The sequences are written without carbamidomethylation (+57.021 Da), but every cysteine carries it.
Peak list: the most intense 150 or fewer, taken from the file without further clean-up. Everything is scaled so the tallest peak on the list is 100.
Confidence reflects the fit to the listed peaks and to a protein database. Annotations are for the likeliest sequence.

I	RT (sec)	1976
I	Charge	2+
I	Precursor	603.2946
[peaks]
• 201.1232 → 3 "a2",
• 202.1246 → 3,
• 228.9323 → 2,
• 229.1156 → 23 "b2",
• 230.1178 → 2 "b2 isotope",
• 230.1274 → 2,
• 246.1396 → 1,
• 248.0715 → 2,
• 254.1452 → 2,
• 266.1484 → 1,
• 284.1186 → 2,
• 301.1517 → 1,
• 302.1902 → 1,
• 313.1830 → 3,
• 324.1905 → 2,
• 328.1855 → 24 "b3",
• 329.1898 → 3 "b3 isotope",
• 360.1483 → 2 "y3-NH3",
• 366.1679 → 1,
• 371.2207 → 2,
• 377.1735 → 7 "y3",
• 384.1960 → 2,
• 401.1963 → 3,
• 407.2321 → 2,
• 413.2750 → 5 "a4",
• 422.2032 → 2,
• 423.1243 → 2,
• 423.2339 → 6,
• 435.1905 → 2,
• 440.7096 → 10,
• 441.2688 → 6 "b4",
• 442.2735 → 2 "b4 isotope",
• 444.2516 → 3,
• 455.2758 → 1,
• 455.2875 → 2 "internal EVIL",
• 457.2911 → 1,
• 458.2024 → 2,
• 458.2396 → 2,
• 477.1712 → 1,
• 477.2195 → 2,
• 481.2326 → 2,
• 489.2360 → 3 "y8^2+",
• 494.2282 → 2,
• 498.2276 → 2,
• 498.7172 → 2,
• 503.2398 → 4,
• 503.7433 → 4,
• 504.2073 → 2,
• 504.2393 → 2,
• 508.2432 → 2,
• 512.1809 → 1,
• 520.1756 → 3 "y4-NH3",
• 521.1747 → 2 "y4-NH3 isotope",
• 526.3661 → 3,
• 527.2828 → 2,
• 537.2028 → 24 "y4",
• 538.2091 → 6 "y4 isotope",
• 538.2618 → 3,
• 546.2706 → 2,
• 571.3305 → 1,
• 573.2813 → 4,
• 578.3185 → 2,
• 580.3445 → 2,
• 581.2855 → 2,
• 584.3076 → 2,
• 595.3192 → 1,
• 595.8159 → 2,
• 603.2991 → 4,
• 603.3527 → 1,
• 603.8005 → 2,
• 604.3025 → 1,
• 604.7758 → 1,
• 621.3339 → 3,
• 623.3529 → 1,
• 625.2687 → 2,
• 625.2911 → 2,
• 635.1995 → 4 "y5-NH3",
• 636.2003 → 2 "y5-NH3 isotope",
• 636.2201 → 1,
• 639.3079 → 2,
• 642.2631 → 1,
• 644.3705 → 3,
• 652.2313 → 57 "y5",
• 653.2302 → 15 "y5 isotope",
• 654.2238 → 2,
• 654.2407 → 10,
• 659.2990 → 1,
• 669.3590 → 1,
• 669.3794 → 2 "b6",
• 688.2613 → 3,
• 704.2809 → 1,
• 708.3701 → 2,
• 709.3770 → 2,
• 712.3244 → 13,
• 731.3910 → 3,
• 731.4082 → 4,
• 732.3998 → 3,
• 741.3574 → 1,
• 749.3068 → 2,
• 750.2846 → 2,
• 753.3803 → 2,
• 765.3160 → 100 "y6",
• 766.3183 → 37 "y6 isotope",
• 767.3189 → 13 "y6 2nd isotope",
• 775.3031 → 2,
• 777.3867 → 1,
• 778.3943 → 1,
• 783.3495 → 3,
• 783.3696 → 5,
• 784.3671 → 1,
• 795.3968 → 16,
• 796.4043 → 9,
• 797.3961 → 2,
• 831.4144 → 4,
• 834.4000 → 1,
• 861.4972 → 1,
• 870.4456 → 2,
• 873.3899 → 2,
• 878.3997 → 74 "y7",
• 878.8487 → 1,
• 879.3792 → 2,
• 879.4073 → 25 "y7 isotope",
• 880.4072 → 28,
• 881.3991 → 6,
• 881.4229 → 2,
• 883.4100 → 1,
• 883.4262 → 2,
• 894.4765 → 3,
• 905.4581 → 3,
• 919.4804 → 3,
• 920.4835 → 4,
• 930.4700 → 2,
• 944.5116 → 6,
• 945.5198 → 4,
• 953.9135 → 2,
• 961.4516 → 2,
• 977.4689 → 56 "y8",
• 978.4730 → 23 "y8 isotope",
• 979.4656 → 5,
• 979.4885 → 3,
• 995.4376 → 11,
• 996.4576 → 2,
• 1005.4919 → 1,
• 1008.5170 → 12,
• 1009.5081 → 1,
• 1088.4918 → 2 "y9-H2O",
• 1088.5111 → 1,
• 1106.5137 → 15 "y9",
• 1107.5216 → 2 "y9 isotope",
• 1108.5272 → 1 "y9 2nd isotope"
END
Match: VEVILDCSDR (almost certain, 99%)
Modified residues: only the fixed ones
Chemical formula: C49H84N14O19S
Calculated monoisotopic mass: 1204.5758 Da
Bond coverage: 7 of 9
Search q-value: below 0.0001
From protein: Synaptopodin-2 (SYNPO2, Q9UMS6)
Precursor neutral mass: 1204.575 Da
Order not fixed by the main ion series: S8-R10
Likely also present: VVNVSSIM(ox)SVR, charge 2, m/z 603.83; its peaks: b3 313.1830, y5 621.3339, y6 708.3701, y7 795.3968

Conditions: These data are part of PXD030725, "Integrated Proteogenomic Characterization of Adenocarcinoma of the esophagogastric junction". Biological source: Homo sapiens. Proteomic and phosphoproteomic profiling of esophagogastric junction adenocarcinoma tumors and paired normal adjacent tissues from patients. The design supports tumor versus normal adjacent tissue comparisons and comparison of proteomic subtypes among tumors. The sample: material: esophagogastric junction tissue. The digestion used trypsin. Instrument of acquisition: autoflex.